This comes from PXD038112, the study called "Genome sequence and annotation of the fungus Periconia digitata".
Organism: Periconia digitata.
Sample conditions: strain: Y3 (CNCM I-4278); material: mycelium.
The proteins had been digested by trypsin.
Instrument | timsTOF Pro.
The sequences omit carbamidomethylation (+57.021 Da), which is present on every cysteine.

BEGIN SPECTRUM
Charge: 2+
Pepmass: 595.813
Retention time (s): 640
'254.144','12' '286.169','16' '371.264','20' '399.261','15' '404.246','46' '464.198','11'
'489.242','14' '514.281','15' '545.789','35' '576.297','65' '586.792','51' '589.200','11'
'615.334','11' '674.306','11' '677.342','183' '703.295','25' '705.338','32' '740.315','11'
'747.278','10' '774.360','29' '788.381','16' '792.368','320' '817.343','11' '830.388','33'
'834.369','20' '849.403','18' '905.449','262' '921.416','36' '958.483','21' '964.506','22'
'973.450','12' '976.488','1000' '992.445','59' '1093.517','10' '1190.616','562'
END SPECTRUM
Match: TIAIDTGDEKK
Assignment confidence: 99%
Also possible: none in contention
Modifications: none; Protein: alcohol dehydrogenase (PDIGIT_LOCUS2029, A0A9W4U311); Protein positions: 200-210; Neutral mass: 1189.611 Da
Assignments: 976.49 is y9, 1190.62 is prec, 792.37 is y7, 905.45 is y8, 677.34 is y6, 576.30 is y5, 404.25 is y3, 774.36 is y7-H2O, 958.48 is y9-H2O, 371.26 is a4, 286.17 is b3, 399.26 is b4, 514.28 is b5, 615.33 is b6